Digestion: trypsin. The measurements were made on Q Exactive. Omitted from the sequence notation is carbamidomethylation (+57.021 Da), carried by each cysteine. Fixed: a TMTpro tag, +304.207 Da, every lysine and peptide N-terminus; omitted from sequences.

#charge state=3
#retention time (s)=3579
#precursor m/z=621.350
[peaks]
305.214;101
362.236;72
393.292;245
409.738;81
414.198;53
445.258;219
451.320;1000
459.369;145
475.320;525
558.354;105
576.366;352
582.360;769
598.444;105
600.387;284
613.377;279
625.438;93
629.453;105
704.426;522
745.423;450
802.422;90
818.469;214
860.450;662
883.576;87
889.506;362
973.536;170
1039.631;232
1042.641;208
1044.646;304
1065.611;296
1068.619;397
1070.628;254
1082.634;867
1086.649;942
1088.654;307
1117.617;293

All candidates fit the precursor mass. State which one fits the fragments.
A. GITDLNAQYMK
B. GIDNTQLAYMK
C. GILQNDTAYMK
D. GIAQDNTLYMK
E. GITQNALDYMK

E
The matched b and y ions number 7 for A, 6 for B, 6 for C, 6 for D and 12 for E.

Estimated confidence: 0.99
Assignments:
tag ion 305.214
b1 362.236
internal-NALD 414.198
y1 451.320
b2 475.320
b3-H2O 558.354
b3 576.366
y2 582.360
b4 704.426
y3 745.423
b5 818.469
y4 860.450
b6 889.506
y5 973.536
b8 1117.617